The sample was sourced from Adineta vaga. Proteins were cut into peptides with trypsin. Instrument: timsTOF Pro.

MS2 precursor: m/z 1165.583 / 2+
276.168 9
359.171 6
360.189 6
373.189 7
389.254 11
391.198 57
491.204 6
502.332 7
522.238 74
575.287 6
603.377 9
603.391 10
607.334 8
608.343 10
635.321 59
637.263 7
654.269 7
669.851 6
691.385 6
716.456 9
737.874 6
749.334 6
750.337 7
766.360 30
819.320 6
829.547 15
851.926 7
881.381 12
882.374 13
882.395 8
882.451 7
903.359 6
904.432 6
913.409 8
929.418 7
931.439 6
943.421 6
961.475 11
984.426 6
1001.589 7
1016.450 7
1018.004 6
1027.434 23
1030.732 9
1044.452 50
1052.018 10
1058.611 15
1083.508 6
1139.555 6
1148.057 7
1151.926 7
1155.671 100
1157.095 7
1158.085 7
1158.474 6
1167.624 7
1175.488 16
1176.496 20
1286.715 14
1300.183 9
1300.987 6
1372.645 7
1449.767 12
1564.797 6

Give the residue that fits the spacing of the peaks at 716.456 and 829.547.
The spacing comes out at 113.091. That corresponds to leucine or isoleucine (L/I), residue mass 113.084.

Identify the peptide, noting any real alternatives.
  NLYMIMDYMPGGDLITLLTR - 99%

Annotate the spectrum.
[(276.168, "y2"), (373.189, "b3-18"), (389.254, "y3"), (391.198, "b3"), (502.332, "y4"), (522.238, "b4"), (603.377, "y5"), (635.321, "b5"), (716.456, "y6"), (749.334, "b6-17"), (766.360, "b6"), (829.547, "y7"), (881.381, "b7"), (961.475, "y17-18^2"), (1001.589, "y9"), (1016.450, "a8"), (1027.434, "b8-17"), (1044.452, "b8"), (1052.018, "y18^2"), (1058.611, "y10"), (1155.671, "y11"), (1158.474, "b9-17"), (1175.488, "b9"), (1176.496, "b9 M+1"), (1286.715, "y12"), (1449.767, "y13"), (1564.797, "y14")]

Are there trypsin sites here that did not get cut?
It has none.